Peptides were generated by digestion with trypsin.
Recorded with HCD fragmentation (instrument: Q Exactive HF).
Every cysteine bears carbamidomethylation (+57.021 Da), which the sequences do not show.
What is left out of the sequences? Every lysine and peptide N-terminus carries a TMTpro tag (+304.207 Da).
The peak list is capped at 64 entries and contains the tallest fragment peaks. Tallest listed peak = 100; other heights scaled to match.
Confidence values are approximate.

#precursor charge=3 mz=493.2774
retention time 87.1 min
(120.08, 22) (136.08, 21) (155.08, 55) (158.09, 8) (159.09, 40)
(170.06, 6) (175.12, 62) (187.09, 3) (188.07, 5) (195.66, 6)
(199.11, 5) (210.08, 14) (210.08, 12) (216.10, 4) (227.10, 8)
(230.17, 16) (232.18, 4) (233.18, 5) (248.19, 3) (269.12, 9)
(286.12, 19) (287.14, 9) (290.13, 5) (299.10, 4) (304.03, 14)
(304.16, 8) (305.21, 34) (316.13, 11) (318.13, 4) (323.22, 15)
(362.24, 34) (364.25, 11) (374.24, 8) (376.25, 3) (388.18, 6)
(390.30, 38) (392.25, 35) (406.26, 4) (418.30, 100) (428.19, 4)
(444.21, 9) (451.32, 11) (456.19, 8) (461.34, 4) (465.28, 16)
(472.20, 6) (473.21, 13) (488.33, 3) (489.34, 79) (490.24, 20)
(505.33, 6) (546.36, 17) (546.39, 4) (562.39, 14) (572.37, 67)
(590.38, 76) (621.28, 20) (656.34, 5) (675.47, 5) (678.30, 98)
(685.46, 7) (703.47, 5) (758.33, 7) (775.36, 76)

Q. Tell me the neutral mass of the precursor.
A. 1476.810 Da, which is the difference m/z − 1.00728 multiplied by 3.

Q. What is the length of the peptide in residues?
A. 10 amino acid residues.

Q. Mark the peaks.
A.
175.12	y1 +R
304.16	y2 +E
490.24	y3 +W
621.28	y4 +M
678.30	y5 +G
775.36	y6 +P
388.18	y6²⁺
418.30	b1 +I
489.34	b2 +A
590.38	b3 +T
703.47	b4 +L
158.09	y1-NH3
287.14	y2-NH3
473.21	y3-NH3
758.33	y6-NH3
572.37	b3-H2O
685.46	b4-H2O
390.30	a1
461.34	a2
562.39	a3
675.47	a4
155.08	internal PG
286.12	internal PGM
290.13	internal MW-CO
316.13	internal WE
318.13	internal MW
472.20	internal PGMW
159.09	imm. W
305.21	cleaved tag

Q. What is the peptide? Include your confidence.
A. IATLPGMWER
Match probability: 99%
Next best: none found

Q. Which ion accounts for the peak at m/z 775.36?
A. m/z: 775.36 | Ion: y6 | Description: the last 6 residues (PGMWER), charge 1+

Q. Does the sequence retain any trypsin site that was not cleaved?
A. There are none.

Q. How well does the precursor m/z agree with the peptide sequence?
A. A theoretical m/z of 493.2767 puts the error at +1.4 ppm.

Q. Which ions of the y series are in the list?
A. y1, y2, y3, y4, y5 and y6.